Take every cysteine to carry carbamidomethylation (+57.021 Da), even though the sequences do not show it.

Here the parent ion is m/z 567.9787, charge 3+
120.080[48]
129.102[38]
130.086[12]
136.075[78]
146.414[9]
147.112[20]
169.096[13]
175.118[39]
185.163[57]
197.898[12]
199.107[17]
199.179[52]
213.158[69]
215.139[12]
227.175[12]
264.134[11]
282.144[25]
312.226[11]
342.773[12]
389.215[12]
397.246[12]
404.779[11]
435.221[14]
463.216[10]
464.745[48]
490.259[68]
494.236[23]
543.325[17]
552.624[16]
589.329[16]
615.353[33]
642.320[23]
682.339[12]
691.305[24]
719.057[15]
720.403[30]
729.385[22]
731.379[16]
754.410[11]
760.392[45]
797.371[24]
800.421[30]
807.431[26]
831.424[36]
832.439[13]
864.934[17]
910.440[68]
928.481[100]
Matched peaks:
y1: 175.118
y3: 389.215
y4: 490.259
y5: 589.329
y7: 760.392
y8: 831.424
y9: 928.481
y9(2+): 464.745
b2: 213.158
b3: 312.226
a2: 185.163
internal PA: 169.096
internal PT: 199.107
internal VVPT: 397.246
internal PTTY: 463.216
immonium Y: 136.075
Likeliest peptide: LVVPTTYPAGNVTVDR
How sure: near certain
Modified residues: none | Monoisotopic mass: 1700.9097 Da | Explained intensity: 47% | Source protein: Mediator of RNA polymerase II transcription subunit 15 (mdt-15, Q21955) | Location: 697-712 | Taxon: Caenorhabditis elegans | Precursor neutral mass: 1700.914 Da | Residues the ladder does not order: L1-V2, P4-Y7, G10-N11, V14-D15

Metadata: The sample was sourced from Caenorhabditis elegans. Sample details: material: embryos; treatment: heat stress (26 °C); extract: GFP-Trap immunoprecipitation. The peptides result from digestion with trypsin. Fragmentation by HCD; spectra measured on Orbitrap Exploris 480.